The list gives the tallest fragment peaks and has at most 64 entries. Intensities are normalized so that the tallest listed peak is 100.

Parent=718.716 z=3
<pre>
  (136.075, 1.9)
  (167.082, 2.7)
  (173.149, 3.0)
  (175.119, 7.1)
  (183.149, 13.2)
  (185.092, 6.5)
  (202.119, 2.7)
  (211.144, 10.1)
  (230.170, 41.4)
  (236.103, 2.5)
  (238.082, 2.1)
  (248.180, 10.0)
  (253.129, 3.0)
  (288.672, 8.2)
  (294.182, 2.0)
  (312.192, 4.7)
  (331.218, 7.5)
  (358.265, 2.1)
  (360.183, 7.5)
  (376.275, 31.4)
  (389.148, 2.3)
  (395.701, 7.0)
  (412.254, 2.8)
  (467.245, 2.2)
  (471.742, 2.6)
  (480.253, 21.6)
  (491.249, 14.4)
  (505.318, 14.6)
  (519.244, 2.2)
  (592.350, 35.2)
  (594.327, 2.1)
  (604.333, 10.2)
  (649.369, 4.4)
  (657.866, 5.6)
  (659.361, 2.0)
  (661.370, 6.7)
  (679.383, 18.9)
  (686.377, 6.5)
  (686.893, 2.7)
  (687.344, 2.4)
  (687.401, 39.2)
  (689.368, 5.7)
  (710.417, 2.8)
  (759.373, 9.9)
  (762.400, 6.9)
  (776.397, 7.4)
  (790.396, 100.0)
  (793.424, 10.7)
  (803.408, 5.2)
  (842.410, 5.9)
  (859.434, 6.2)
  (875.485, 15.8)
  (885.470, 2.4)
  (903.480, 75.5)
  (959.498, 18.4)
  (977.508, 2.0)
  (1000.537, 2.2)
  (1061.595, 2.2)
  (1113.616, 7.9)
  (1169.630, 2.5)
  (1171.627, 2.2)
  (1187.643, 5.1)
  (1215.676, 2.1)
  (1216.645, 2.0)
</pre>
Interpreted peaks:
y1	376.275
y2	505.318
y3	592.350
y4	679.383
y5	793.424
b1	331.218
b2	491.249
b3	604.333
b5	790.396
b6	903.480
b7	1000.537
b8	1113.616
y1-H2O	358.265
y4-H2O	661.370
y5-NH3	776.397
y7-CH4SO	977.508
y9-CH4SO	1187.643
b6-H2O	885.470
a5	762.400
a6	875.485
int(LP-CO)	183.149
int(LP)	211.144
int(PLT-H2O)	294.182
int(PLT)	312.192
int(C[+57.0215]ID)	389.148
whole tag	230.170
Rank 1: [+229.1629]-TC[+57.0215]IDALPLTM[+15.9949]NSSEK[+229.1629] (90%)
Calculated monoisotopic mass: 2153.1114 Da
Source protein: Metalloreductase STEAP4 (STEAP4, Q687X5)
Position in protein: 4-18
Observed mass: 2153.126 Da
Stretches of unproven order: D4-A5, T9-M10

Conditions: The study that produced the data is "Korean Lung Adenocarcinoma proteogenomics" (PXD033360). Sample from Homo sapiens. Experimental condition: material: lung tissue; clinical group: never-smoker lung adenocarcinoma without EGFR or ALK alteration; extract: tryptic peptides, high-pH reversed-phase fraction, global proteome; fraction: 3. Peptides were produced with trypsin as the protease. The instrument was Q Exactive, and the fragmentation method was HCD.